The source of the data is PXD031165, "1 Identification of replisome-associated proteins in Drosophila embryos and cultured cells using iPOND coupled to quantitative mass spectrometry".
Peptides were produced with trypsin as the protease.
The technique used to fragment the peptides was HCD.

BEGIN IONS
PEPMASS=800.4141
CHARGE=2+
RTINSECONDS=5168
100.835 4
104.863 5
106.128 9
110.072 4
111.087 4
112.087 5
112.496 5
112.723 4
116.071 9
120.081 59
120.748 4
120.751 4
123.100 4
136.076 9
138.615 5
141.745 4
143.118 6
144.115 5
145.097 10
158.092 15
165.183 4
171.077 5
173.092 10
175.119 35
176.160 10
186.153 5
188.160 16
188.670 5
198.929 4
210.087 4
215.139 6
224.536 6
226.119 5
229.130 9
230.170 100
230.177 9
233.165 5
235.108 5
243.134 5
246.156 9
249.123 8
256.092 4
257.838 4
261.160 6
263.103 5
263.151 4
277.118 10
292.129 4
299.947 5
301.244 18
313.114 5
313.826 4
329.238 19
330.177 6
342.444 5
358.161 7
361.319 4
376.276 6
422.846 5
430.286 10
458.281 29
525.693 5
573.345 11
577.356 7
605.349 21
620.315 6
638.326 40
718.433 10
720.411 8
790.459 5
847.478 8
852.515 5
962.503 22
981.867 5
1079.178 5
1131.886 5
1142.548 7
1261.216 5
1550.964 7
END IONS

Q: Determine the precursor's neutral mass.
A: 1598.814 Da. Working: subtract the proton mass 1.00728 from the m/z, then multiply by 2.

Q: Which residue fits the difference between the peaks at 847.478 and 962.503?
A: A residue mass of 115.027, that of aspartate (D), matches the observed gap of 115.025.

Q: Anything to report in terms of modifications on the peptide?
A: Yes; a TMT 6/10/11-plex tag on the N-terminus.

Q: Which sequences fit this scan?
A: [+229.1629]-VEFLEDFGSTAR (high, 99%)

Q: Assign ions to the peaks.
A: [(112.087, "immonium R-NH3"), (120.081, "immonium F"), (145.097, "int TA-CO"), (158.092, "y1-NH3"), (173.092, "int TA"), (175.119, "y1"), (215.139, "int LE-CO"), (229.130, "y2-NH3"), (230.170, "whole tag"), (233.165, "int FL-CO"), (235.108, "int DF-CO"), (243.134, "int LE"), (246.156, "y2"), (249.123, "int EF-CO"), (261.160, "int FL"), (263.103, "int DF"), (277.118, "int EF"), (292.129, "int FGS"), (301.244, "a1"), (329.238, "b1"), (330.177, "y3-NH3"), (358.161, "int LED"), (430.286, "a2"), (458.281, "b2"), (577.356, "a3"), (605.349, "b3"), (620.315, "y6-H2O"), (638.326, "y6"), (718.433, "b4"), (847.478, "b5"), (962.503, "b6"), (1142.548, "y10")]

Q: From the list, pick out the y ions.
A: y1, y2, y6 and y10.

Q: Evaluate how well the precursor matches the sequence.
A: The theoretical value, m/z 800.4144, yields a relative error of -0.4 ppm.

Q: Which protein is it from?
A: Pre-mRNA-processing factor 39 (Prp39, Q7KRW8), residues 931 to 942; number of other genes with the same peptide: 1.